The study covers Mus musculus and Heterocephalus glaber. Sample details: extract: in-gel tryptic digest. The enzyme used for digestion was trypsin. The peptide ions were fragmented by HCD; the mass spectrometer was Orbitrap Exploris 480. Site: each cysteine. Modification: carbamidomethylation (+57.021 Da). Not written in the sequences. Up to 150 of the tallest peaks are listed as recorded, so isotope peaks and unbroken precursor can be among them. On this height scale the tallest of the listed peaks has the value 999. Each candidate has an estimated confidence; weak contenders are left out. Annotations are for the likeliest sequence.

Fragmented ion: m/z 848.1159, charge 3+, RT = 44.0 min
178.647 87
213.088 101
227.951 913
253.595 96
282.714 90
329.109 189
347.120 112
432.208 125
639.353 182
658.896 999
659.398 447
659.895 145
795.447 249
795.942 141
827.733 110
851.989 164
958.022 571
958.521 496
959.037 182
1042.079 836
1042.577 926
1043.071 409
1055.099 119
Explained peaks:
658.896  y13++
795.447  y16++
851.989  y17++
958.022  y19++
1042.079  y21++
347.120  b4
329.109  b4-H2O
213.088  int. PD
659.398  y13++ iso1
659.895  y13++ iso2
795.942  y16++ iso1
958.521  y19++ iso1
1042.577  y21++ iso1
1043.071  y21++ iso2
Match: SDGSLPAPDLSADPAGPRPVPGSLLR, probability 0.60
Observed mass: 2541.326 Da